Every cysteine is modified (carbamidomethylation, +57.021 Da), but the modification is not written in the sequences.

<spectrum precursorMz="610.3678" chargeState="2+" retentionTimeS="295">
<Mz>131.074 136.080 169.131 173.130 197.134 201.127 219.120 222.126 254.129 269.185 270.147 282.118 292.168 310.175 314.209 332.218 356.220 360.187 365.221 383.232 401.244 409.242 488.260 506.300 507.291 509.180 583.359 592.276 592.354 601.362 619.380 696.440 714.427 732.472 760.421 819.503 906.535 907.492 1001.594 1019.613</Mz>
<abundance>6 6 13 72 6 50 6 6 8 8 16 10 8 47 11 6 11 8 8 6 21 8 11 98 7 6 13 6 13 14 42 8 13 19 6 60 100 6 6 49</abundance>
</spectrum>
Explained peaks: {"310.175": "y2+ +YK", "409.242": "y3+ +V", "506.300": "y4+ +P", "619.380": "y5+ +L", "732.472": "y6+ +I", "819.503": "y7+ +S", "906.535": "y8+ +S", "1019.613": "y9+ +L", "201.127": "b2+ +SL", "314.209": "b3+ +L", "401.244": "b4+ +S", "601.362": "b6+ +SI", "714.427": "b7+ +L", "292.168": "y2-H2O+", "1001.594": "y9-H2O+", "383.232": "b4-H2O+", "696.440": "b7-H2O+", "173.130": "a2+"}
ID: SLLSSILPVYK, 99%
Chemical formula: C58H98N12O16; Calculated mass: 1218.7224 Da; Explained intensity: 77%; Backbone bonds with an ion: 8 of 10; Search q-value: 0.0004; Specificity: one end was not made by the enzyme; Residues the ladder does not order: S1-L2, Y10-K11

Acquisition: Sample conditions: organism: Hordeum vulgare; strain: Golden Promise; material: embryo; extract: phosphopeptide enrichment (HAMMOC, titania). Proteolysis: trypsin. Run on TripleTOF 5600.